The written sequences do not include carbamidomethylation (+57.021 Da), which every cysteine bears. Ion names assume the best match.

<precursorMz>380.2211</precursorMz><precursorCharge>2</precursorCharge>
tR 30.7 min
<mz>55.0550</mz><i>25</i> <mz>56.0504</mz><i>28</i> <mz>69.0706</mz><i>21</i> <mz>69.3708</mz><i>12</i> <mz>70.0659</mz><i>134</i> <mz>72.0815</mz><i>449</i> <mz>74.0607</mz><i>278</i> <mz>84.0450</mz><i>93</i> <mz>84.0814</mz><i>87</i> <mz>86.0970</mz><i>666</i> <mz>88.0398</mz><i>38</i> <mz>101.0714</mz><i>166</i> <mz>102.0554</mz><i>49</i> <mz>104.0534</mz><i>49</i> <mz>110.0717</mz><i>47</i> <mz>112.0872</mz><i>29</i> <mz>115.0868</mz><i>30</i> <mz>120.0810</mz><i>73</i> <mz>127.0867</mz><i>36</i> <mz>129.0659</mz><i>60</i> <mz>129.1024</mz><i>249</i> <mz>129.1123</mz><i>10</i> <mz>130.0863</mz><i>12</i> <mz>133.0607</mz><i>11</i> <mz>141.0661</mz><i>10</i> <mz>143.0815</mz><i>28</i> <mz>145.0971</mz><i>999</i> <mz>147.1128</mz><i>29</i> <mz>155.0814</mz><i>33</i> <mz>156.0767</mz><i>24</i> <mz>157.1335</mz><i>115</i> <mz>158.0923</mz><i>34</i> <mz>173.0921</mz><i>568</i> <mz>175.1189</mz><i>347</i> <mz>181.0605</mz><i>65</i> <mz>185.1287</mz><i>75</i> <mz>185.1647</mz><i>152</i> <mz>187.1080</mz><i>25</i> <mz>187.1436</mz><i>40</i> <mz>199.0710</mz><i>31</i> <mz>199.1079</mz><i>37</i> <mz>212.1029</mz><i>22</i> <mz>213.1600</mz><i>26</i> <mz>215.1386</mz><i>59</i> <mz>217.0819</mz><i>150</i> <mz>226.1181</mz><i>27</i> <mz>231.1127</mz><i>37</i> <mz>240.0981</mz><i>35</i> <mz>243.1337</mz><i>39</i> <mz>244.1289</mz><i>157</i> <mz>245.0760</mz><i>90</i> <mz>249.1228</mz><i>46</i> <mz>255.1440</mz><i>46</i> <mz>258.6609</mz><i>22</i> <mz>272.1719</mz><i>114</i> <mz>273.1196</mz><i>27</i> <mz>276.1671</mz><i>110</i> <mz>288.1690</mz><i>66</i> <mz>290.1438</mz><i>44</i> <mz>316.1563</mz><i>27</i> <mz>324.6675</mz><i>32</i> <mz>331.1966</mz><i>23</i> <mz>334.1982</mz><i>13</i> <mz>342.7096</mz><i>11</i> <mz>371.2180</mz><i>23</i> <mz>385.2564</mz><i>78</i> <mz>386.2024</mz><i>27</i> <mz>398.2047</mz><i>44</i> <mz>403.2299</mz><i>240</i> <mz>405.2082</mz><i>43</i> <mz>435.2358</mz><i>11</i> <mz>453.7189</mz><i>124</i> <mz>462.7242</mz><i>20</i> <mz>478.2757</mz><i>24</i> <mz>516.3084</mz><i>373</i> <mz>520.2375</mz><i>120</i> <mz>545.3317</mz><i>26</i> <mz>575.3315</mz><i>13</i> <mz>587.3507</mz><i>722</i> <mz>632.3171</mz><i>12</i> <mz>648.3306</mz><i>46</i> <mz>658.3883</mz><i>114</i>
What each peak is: 175.12 = y1 +R; 290.14 = y2 +D; 403.23 = y3 +L; 516.31 = y4 +L; 258.66 = y4^2; 587.35 = y5 +A; 658.39 = y6 +A; 173.09 = b2 +TA; 244.13 = b3 +A; 158.09 = y1-NH3; 273.12 = y2-NH3; 386.20 = y3-NH3; 155.08 = b2-H2O; 226.12 = b3-H2O; 74.06 = a1; 145.10 = a2; 371.22 = parent-H2O^2; 115.09 = int(AA-CO); 143.08 = int(AA); 157.13 = int(AL-CO); 185.13 = int(AL); 86.10 = imm. L/I; 88.04 = imm. D; 112.09 = imm. R-NH3; 129.11 = imm. R
Shortlist:
1) TAALLDR: 0.99
Modified residues: none
Formula: C32H58N10O11
Calculated monoisotopic mass: 758.4287 Da
Error: -1.3 ppm
Matched intensity: 59%
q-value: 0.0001
Precursor neutral mass: 758.428 Da

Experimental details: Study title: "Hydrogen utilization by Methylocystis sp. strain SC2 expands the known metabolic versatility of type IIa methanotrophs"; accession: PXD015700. The sample derives from Methylocystis hydrogenophila. Sample conditions: strain: SC2; material: cells. The peptides come from proteins digested with trypsin. Which instrument? Q Exactive.